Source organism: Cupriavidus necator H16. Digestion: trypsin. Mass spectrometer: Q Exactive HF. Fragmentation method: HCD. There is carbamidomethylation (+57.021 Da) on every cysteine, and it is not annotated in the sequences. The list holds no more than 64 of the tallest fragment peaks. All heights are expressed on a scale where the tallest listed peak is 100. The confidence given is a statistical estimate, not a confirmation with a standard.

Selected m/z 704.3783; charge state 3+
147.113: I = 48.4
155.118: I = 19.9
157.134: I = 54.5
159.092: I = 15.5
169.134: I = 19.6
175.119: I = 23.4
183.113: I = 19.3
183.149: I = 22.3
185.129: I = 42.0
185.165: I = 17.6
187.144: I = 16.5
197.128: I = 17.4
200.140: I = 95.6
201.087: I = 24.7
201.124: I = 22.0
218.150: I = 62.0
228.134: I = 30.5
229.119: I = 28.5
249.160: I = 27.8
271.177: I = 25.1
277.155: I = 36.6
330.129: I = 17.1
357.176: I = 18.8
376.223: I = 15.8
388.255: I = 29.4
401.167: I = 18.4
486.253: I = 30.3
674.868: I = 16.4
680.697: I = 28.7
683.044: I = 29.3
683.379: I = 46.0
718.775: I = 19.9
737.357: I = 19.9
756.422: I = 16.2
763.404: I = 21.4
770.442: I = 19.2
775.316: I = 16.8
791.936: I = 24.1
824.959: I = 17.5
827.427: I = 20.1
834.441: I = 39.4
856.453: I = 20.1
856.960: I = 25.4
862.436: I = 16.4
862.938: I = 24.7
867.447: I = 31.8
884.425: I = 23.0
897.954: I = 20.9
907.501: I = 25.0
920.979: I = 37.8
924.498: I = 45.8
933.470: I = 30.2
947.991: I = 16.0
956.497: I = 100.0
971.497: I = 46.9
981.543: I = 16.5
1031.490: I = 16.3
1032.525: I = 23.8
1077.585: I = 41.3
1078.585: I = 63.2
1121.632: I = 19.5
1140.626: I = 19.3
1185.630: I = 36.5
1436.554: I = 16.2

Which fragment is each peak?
{"y1": 147.113, "int AL-CO": 157.134, "b2-NH3": 183.113, "int AL": 185.129, "b2": 200.140, "int AE": 201.087, "y2-NH3": 201.124, "y2": 218.150, "int LN": 228.134, "b3": 271.177, "int AEE": 330.129, "int DAVA": 357.176, "y4": 388.255, "int AEEA": 401.167, "y9++": 486.253, "b13++": 674.868, "y19+++": 680.697, "precursor-CH4SO+++": 683.044, "precursor-CH4SO+++ M+1": 683.379, "y14++": 756.422, "y7": 763.404, "y8-CH4SO": 770.442, "y15++": 791.936, "b8": 827.427, "y8": 834.441, "y16++": 856.453, "y16++ M+1": 856.960, "b16++": 862.436, "b16++ M+1": 862.938, "b17++": 897.954, "y9-CH4SO": 907.501, "y17++": 920.979, "y18-CH4SO++": 924.498, "y18-NH3++": 947.991, "y18++": 956.497, "y9": 971.497, "y11-CH4SO": 1121.632, "b11": 1140.626, "y11": 1185.630}

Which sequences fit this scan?
1. AKAEEALNVTLHAIM[+15.9949]DAVAK - near certain, 99%
Probably mixed in: NPKPGQDFFPLTVDYIEK [z=3] - b7 737.357, y7 867.447, b8 884.425, b9 1031.490, y9 1077.585